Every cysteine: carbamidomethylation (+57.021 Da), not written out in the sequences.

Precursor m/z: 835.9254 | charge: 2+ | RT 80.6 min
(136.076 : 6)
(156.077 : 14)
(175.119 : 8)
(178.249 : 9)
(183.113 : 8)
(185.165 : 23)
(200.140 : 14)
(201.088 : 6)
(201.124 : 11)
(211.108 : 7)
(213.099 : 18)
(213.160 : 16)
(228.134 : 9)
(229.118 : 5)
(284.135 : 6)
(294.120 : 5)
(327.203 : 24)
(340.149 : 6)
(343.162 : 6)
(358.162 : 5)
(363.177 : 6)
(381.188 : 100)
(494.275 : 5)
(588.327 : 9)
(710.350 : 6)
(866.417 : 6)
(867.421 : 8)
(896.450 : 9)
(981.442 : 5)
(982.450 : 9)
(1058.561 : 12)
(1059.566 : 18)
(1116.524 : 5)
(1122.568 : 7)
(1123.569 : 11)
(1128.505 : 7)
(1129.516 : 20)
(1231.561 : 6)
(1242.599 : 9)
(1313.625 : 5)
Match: LVNLDGYSVDTIPAGH
Estimated confidence: very high
PTMs: none
Calculated mass: 1669.8312 Da
Error: +3.0 ppm
Matched intensity: 62%
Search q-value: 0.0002
Neutral mass: 1669.836 Da
Specificity: one end was not made by the enzyme
Residues whose order the peaks leave open: L1-V2, G6-Y7, S8-V9, D10-T11
Assigned peaks: 381.19 (y4) | 327.20 (b3) | 185.17 (a2) | 213.10 (y2) | 213.16 (b2) | 156.08 (y1) | 200.14 (int(NL-CO)) | 201.12 (int(LD-CO)) | 228.13 (int(NL)) | 896.45 (y9) | 343.16 (int(NLD)) | 1231.56 (y12) | 284.14 (y3) | 710.35 (y7) | 363.18 (y4-H2O) | 136.08 (immonium Y) | 229.12 (int(LD)) | 494.28 (y5) | 1116.52 (y11)

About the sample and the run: Sample from Moorella thermoacetica ATCC 39073. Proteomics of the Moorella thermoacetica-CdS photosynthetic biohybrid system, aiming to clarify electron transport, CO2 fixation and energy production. Sample conditions: strain: ATCC 39073. Enzymatic digestion was performed using trypsin. Tandem mass spectra were obtained on Orbitrap Fusion Lumos by means of HCD fragmentation.